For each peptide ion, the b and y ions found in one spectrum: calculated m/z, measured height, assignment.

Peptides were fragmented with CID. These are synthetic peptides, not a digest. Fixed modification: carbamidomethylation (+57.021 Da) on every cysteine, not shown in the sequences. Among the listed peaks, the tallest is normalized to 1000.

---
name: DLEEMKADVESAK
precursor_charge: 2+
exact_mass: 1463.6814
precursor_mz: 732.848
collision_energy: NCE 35
x: [218.150,229.118,305.182,358.161,360.182,409.192,424.230,434.225,466.705,487.203,516.239,533.293,554.271,580.761,618.244,618.792,624.277,648.320,675.334,719.357,746.339,817.376,847.452,932.403,978.492,1031.471,1107.535,1160.514,1236.578,1247.546,1318.583]
intensity: [39,111,175,266,25,40,106,169,7,441,86,752,197,17,628,628,75,398,903,1000,63,162,666,473,592,128,300,86,149,43,82]
ann: ["y2","b2","y3","b3","y7++","b7++","y8++","y4","b8++","b4","b9++","y5","y10++","b10++","b5","y11++","b11++","y6","y12++","y7","b6","b7","y8","b8","y9","b9","y10","b10","y11","b11","b12"]

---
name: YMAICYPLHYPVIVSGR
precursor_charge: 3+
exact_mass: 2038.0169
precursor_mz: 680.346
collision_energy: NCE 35
x: [232.140,266.166,295.111,319.172,364.227,366.148,418.241,479.232,514.288,531.325,570.830,575.265,619.356,630.393,639.263,656.796,700.888,705.323,727.446,754.857,780.903,802.326,811.399,837.445,860.933,872.964,890.509,899.379,904.449,938.484,1012.463,1027.568,1140.652,1149.522,1237.705,1312.585,1400.769,1508.707,1621.791]
intensity: [1,1,104,6,11,76,13,27,14,21,8,11,72,14,19,28,109,9,51,17,410,19,6,298,5,1000,18,5,4,76,4,5,2,6,3,5,1,1,1]
ann: ["y2","y5++","b2","y3","y7++","b3","y4","b4","y9++","y5","y10++","b9++","y11++","y6","b5","b10++","y12++","b11++","y7","b12++","y13++","b6","b13++","y14++","b14++","y15++","y8","b7","b15++","y16++","b8","y9","y10","b9","y11","b10","y12","b12","b13"]

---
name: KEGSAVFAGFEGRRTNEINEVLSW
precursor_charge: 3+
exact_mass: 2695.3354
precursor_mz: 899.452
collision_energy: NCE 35
x: [258.145,292.129,315.166,360.190,395.708,402.198,405.213,424.219,473.235,504.282,562.275,572.304,590.785,633.324,668.836,719.372,746.886,747.367,758.897,787.408,790.409,797.410,847.431,851.929,854.432,860.451,918.953,925.463,953.974,975.495,989.492,989.494,994.499,1032.516,1063.027,1097.038,1103.537,1112.561,1123.542,1146.572,1148.079,1180.563,1191.595,1203.114,1204.584,1220.106,1246.630,1284.628,1336.664,1360.686,1492.766,1516.787,1573.808]
intensity: [1,33,3,1,1,1,5,2,10,5,3,15,3,3,6,9,11,17,54,150,33,140,14,14,22,30,38,12,78,19,59,59,4,36,225,81,8,192,36,199,131,32,94,398,184,718,130,1000,1,5,1,1,6]
ann: ["b2","y2","b3","b7++","b8++","b4","y3","b9++","b5","y4","b11++","b6","b12++","y5","b13++","b7","b14++","y6","y12++","y13++","b8","b15++","b9","y14++","b16++","y7","b17++","y15++","y16++","b18++","y17++","y8","b10","b19++","y18++","b20++","y9","y19++","b11","b21++","y20++","b12","y21++","b22++","y10","y22++","b23++","y23++","b13","y11","b14","y12","y13"]

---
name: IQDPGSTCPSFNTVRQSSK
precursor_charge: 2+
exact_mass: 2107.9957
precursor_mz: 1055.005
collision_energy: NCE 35
x: [321.177,357.177,449.235,454.230,511.251,533.786,598.283,605.337,699.331,704.405,705.843,756.367,799.883,805.453,828.394,859.361,894.920,919.496,956.414,998.463,1043.446,1066.564,1153.596,1190.515,1250.649,1304.558,1405.605,1410.679,1504.674,1511.727,1598.759,1655.781,1660.775,1752.833,1867.860,1995.919]
intensity: [61,54,92,19,43,45,98,483,167,251,244,192,262,228,276,917,16,355,131,320,164,130,139,54,1000,115,42,277,73,109,48,20,54,99,31,7]
ann: ["y3","b3","y4","b4","b5","y9++","b6","y5","b7","y6","y12++","y13++","y14++","y7","y15++","b8","b16++","y8","b9","y18++","b10","y9","y10","b11","y11","b12","b13","y12","b14","y13","y14","y15","b15","y16","y17","y18"]

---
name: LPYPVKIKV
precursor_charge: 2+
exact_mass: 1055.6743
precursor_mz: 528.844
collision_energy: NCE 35
x: [211.144,244.184,246.181,293.718,342.244,359.265,374.207,406.257,423.776,470.305,472.302,487.360,570.329,586.429,683.481,698.424,811.508,846.545,939.603,943.598]
intensity: [164,1,72,8,100,30,244,9,703,745,847,48,18,62,1000,45,81,328,21,49]
ann: ["b2","y4++","y2","y5++","y6++","y3","b3","b7++","y7++","b8++","y8++","y4","b5","y5","y6","b6","b7","y7","b8","y8"]

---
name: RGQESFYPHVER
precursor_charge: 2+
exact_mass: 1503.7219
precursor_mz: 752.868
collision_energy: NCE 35
x: [214.130,304.162,342.188,353.169,403.230,434.701,471.231,474.240,483.227,517.756,540.289,551.757,558.263,582.278,601.291,637.342,646.307,665.812,674.818,705.331,800.405,868.395,947.473,965.448,1034.505,1102.506,1163.548,1201.575,1291.607,1330.617,1348.628]
intensity: [7,59,55,21,62,38,365,15,80,6,63,823,74,3,167,537,23,439,149,205,204,1000,149,98,753,209,60,157,73,742,396]
ann: ["b2","y2","b3","b6++","y3","b7++","b4","y7++","b8++","y8++","y4","b9++","b5","y9++","b10++","y5","y10++","b11++","y11++","b6","y6","b7","y7","b8","y8","b9","y9","b10","y10","b11","y11"]

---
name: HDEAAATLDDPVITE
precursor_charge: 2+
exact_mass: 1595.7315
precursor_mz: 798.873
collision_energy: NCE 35
x: [249.108,253.093,362.192,382.136,405.193,453.173,461.261,520.220,524.210,558.313,568.746,595.247,618.281,673.340,674.823,696.295,725.346,788.367,809.379,901.451,924.406,1002.499,1039.433,1073.536,1136.485,1144.573,1215.610,1235.554,1344.653,1348.638,1449.686,1459.680]
intensity: [208,10,110,21,15,49,19,14,126,301,140,320,205,185,589,393,551,110,208,351,230,293,431,120,16,48,11,539,1,1000,19,2]
ann: ["y2","b2","y3","b3","b8++","b4","y4","b10++","b5","y5","b11++","b6","b12++","y6","b13++","b7","b14++","y7","b8","y8","b9","y9","b10","y10","b11","y11","y12","b12","y13","b13","b14","y14"]

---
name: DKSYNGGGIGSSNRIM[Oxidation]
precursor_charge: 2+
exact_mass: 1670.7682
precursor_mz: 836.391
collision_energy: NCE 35
x: [244.129,279.137,331.161,390.170,435.238,446.712,475.222,494.225,504.251,549.281,562.254,608.267,619.276,636.313,665.289,671.314,697.326,714.830,722.310,723.345,753.868,778.878,779.332,780.367,892.416,893.451,949.437,950.472,1007.494,1036.469,1064.515,1123.501,1178.558,1237.544,1341.622,1393.646,1428.654,1506.729,1556.749]
intensity: [24,15,43,6,36,4,6,60,30,60,12,64,13,156,38,44,152,86,52,177,376,1000,1000,796,181,163,55,185,187,74,440,26,323,25,165,40,213,21,1]
ann: ["b2","y2","b3","b8++","y3","b9++","b10++","b4","y10++","y4","b12++","b5","b13++","y5","b6","y13++","b14++","y14++","b7","y6","b15++","y15++","b8","y7","b9","y8","b10","y9","y10","b11","y11","b12","y12","b13","y13","b14","y14","b15","y15"]

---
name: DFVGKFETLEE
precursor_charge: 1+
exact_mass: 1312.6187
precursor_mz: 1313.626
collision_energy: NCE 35
x: [390.187,419.193,491.235,547.287,620.277,694.356,767.346,823.398,895.441,924.446,952.462,1037.530,1051.531,1166.573,1198.599]
intensity: [4,27,31,105,38,294,31,398,113,247,379,916,236,1000,540]
ann: ["y3","b4","y4","b5","y5","b6","y6","b7","y7","b8","y8","b9","y9","b10","y10"]

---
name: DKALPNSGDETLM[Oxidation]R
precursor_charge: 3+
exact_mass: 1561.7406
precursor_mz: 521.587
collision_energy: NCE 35
x: [158.087,175.119,218.123,244.129,263.155,268.647,315.166,320.177,322.154,333.168,363.693,390.681,392.203,419.192,428.250,435.238,449.717,462.708,514.238,525.303,536.286,564.762,568.256,621.304,624.798,639.346,665.329,694.822,724.364,726.378,780.356,783.400,837.377,898.427,924.409,1027.469,1038.452,1128.517]
intensity: [3,64,24,39,4,32,32,24,148,44,75,32,50,66,1000,233,59,151,123,6,262,172,934,102,36,99,142,125,9,44,110,35,45,26,13,12,1,3]
ann: ["b3++","y1","y3++","b2","b5++","y4++","b3","b6++","y2","y5++","b7++","y6++","b8++","y7++","b4","y3","b9++","y8++","b10++","b5","y4","b11++","y10++","b12++","y11++","b6","y5","b13++","y13++","b7","y6","b8","y7","b9","y8","b10","y9","b11"]

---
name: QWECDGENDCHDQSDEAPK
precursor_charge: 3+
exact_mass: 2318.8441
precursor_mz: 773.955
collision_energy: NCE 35
x: [244.166,280.140,315.145,315.203,444.188,444.245,445.199,513.728,559.272,593.743,604.218,646.304,651.257,708.278,719.245,774.363,801.310,837.781,858.824,881.297,889.390,905.309,938.839,1003.360,1019.352,1026.449,1087.377,1096.400,1134.379,1186.479,1294.410,1301.506,1415.549,1431.469,1546.496,1674.554]
intensity: [68,54,99,99,239,239,61,60,47,408,27,74,154,358,70,8,663,7,1000,10,100,6,641,363,9,35,33,23,19,20,2,13,4,1,2,1]
ann: ["y2","y5++","b2","y3","b3","y4","y8++","y9++","y5","y10++","b4","y6","y11++","y12++","b5","y7","y14++","b13++","y15++","b14++","y8","b7","y16++","y17++","b8","y9","b18++","y18++","b9","y10","b10","y11","y12","b11","b12","b13"]

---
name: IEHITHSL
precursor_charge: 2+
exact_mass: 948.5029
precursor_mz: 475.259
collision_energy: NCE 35
x: [219.134,243.134,247.142,297.666,354.195,356.193,366.195,380.193,409.711,418.717,457.241,493.277,570.325,594.325,707.383,731.383,818.416,836.426]
intensity: [123,110,1,60,1000,43,127,230,560,405,374,83,192,41,301,113,21,41]
ann: ["y2","b2","b4++","b5++","y6++","y3","b6++","b3","b7++","y7++","y4","b4","y5","b5","y6","b6","b7","y7"]

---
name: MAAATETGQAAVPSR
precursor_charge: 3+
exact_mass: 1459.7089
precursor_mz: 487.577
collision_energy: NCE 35
x: [175.119,180.106,203.085,229.640,262.151,265.158,274.122,300.677,345.159,359.204,364.706,393.217,443.741,446.207,458.272,508.262,529.309,558.786,575.249,594.304,600.346,629.823,665.341,676.297,728.405,733.319,785.426,861.377,886.474,932.414,1003.451,1102.520]
intensity: [40,23,31,82,14,38,27,76,69,1000,50,58,78,76,556,20,414,51,116,25,181,85,57,41,10,36,5,142,2,102,186,17]
ann: ["y1","y3++","b2","y4++","y2","y5++","b3","y6++","b4","y3","y7++","y8++","y9++","b5","y4","y10++","y5","y11++","b6","y12++","y6","y13++","y14++","b7","y7","b8","y8","b9","y9","b10","b11","b12"]

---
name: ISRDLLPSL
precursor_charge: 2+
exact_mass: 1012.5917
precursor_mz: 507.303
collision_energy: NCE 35
x: [201.123,219.134,293.171,316.187,349.713,357.224,398.240,407.245,429.271,441.756,450.761,472.251,542.355,585.336,657.382,698.420,795.472,813.483,882.504,900.515]
intensity: [9,31,1,700,1,4,83,2,59,123,9,7,2,67,2,1000,3,8,33,10]
ann: ["b2","y2","b5++","y3","b6++","b3","b7++","y7++","y4","b8++","y8++","b4","y5","b5","y6","b6","b7","y7","b8","y8"]